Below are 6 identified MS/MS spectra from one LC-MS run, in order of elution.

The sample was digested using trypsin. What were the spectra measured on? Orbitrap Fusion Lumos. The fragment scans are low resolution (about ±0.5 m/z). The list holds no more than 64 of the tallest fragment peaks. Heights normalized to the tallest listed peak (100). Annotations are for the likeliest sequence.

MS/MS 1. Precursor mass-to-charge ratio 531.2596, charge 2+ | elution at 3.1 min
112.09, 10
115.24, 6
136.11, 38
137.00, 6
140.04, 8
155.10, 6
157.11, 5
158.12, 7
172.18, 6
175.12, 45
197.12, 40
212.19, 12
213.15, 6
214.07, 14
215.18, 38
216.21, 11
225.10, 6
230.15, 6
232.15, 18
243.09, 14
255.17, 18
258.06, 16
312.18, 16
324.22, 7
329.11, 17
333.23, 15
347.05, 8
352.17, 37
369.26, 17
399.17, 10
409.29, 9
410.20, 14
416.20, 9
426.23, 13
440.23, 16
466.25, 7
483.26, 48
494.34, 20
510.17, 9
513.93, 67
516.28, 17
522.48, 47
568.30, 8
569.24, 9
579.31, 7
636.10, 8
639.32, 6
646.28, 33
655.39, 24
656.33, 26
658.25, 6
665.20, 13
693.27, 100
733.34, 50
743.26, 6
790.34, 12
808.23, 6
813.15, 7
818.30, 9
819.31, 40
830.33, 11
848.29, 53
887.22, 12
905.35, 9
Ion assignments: 136.11 imm. Y; 157.11 y1-H2O; 158.12 y1-NH3; 175.12 y1; 197.12 b2-NH3; 214.07 b2; 255.17 y2-NH3; 312.18 b3-NH3; 329.11 b3; 352.17 y3-NH3; 369.26 y3; 399.17 b4-NH3; 409.29 y4-NH3; 416.20 b4; 426.23 y4; 466.25 y5-NH3; 483.26 y5; 522.48 parent-H2O^2; 579.31 b5; 646.28 y6; 693.27 b7; 733.34 y7; 790.34 b8; 830.33 y8-H2O; 848.29 y8
Sequence: GRDSYGGPPR
Confidence: 99%
Elemental formula: C44H68N16O15 | Precursor mass error: -0.3 ppm

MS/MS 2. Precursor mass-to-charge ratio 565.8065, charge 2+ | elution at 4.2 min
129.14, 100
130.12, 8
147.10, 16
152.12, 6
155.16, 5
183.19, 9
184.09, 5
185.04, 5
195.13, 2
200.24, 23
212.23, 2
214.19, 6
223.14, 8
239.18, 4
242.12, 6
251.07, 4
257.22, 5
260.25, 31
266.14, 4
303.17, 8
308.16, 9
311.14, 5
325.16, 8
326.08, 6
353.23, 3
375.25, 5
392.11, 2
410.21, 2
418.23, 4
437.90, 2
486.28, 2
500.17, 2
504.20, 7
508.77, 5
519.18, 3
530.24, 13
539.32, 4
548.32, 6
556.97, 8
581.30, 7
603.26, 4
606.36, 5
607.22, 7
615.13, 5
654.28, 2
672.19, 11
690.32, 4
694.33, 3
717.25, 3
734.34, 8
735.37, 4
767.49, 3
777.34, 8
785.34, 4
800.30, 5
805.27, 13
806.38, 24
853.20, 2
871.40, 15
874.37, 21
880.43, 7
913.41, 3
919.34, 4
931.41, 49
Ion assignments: 129.14 y1-H2O; 147.10 y1; 183.19 b2-NH3; 200.24 b2; 239.18 b3-H2O; 242.12 y2-H2O; 257.22 b3; 260.25 y2; 871.40 b8; 874.37 y7; 913.41 y8-H2O; 931.41 y8
Sequence: QAGEEEKVLK
Confidence: 85%
Elemental formula: C48H83N13O18 | Precursor mass error: +0.5 ppm

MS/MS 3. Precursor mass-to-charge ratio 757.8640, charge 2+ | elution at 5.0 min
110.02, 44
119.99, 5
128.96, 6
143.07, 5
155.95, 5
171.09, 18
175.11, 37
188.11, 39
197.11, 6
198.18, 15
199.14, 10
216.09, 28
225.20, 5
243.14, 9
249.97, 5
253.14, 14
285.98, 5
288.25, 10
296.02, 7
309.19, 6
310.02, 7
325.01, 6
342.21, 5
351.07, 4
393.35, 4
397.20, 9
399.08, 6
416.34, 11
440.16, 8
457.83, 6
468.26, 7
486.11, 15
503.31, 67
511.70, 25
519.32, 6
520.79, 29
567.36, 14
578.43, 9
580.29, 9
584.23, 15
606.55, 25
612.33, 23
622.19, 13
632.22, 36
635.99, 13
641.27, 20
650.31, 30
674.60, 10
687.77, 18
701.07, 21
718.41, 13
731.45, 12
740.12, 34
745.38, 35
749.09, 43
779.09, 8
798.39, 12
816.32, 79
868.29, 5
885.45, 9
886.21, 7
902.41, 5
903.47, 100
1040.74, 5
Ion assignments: 110.02 imm. H; 175.11 y1; 188.11 a2; 198.18 b2-H2O; 216.09 b2; 285.98 b3-NH3; 288.25 y2; 342.21 b4-H2O; 416.34 y3; 503.31 y4; 520.79 y9^2; 578.43 y10^2; 584.23 a6; 612.33 b6; 632.22 y5; 641.27 y12-H2O^2; 650.31 y12^2; 701.07 y13^2; 745.38 y6; 749.09 parent-H2O^2; 798.39 y7-H2O; 816.32 y7; 885.45 y8-H2O; 903.47 y8
Sequence: NTSGDHSALESQIR
Confidence: 99%
Elemental formula: C60H99N21O25 | Precursor mass error: +0.9 ppm

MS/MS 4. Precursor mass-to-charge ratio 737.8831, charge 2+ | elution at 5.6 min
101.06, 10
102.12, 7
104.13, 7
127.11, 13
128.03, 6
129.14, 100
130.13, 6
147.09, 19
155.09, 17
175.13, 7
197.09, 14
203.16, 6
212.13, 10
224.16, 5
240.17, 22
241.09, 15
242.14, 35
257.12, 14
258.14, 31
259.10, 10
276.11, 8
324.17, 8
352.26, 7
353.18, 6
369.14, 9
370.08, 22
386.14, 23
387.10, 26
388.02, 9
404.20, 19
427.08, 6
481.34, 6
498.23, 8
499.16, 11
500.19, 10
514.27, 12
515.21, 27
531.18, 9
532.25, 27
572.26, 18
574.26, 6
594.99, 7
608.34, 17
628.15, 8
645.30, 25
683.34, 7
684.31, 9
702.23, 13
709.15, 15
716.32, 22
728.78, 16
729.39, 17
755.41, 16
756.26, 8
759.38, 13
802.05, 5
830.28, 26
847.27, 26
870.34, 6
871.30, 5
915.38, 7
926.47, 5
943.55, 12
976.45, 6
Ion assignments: 101.06 a1; 104.13 imm. M; 129.14 y1-H2O; 147.09 y1; 224.16 b2-H2O; 242.14 b2; 258.14 y2-H2O; 276.11 y2; 352.26 b3-H2O; 370.08 b3; 386.14 y3-H2O; 387.10 y3-NH3; 388.02 y3-NH3 isotope; 404.20 y3; 481.34 b4-H2O; 499.16 b4; 515.21 y4-NH3; 532.25 y4; 628.15 b5; 645.30 y5; 716.32 y6; 728.78 parent-H2O^2; 759.38 b6; 830.28 b7; 847.27 y7; 915.38 a8; 926.47 b8-NH3; 943.55 b8; 976.45 y8
Sequence: KLQEEMALQQEK
Confidence: 99%
Elemental formula: C62H107N17O22S | Precursor mass error: +1.3 ppm

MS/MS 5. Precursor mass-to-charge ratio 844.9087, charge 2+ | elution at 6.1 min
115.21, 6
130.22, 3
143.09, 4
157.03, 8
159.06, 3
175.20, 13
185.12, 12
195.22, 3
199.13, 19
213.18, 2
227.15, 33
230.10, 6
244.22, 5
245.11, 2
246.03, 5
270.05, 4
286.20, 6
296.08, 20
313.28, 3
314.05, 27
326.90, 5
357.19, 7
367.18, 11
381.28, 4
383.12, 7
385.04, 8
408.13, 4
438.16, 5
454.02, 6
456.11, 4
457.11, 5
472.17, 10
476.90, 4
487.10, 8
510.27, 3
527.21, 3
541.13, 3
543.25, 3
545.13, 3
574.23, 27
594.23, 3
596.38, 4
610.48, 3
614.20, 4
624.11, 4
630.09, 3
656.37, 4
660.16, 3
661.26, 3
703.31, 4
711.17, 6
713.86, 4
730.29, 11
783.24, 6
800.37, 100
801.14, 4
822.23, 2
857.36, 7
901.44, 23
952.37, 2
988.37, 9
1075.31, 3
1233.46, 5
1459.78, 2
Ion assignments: 143.09 b2; 157.03 y1-H2O; 175.20 y1; 230.10 b3; 246.03 y2; 357.19 y3-NH3; 438.16 b5-H2O; 456.11 b5; 487.10 y4; 543.25 b6; 574.23 y5; 596.38 b7-H2O; 614.20 b7; 703.31 y6; 730.29 y14^2; 800.37 y7; 901.44 y8; 988.37 y9; 1233.46 y12; 1459.78 y14
Sequence: AASPESASSTPESLQAR
Confidence: 99%
Elemental formula: C68H113N21O29 | Precursor mass error: +0.9 ppm

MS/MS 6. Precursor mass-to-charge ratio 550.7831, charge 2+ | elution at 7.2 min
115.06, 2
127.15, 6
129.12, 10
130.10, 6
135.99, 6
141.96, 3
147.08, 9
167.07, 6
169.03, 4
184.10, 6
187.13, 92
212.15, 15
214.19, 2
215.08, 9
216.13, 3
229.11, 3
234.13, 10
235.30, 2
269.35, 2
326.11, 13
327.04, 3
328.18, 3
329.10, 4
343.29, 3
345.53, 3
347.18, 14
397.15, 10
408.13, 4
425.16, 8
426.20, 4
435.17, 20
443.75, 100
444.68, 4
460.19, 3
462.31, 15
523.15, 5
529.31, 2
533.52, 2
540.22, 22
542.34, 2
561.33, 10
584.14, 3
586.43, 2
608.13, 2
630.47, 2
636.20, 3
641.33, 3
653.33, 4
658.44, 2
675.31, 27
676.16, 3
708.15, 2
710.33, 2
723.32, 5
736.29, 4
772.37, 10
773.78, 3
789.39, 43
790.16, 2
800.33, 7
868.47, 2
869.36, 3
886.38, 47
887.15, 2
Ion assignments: 129.12 y1-H2O; 147.08 y1; 187.13 a2; 215.08 b2; 234.13 y2; 347.18 y3; 408.13 b4-H2O; 426.20 b4; 443.75 y8^2; 462.31 y4; 523.15 b5-NH3; 540.22 b5; 561.33 y5; 675.31 y6; 676.16 y6 isotope; 736.29 b7-H2O; 772.37 y7-NH3; 789.39 y7; 868.47 y8-H2O; 869.36 y8-NH3; 886.38 y8
Sequence: DVPNNVDLSK
Confidence: 99%
Elemental formula: C46H77N13O18 | Precursor mass error: +0.6 ppm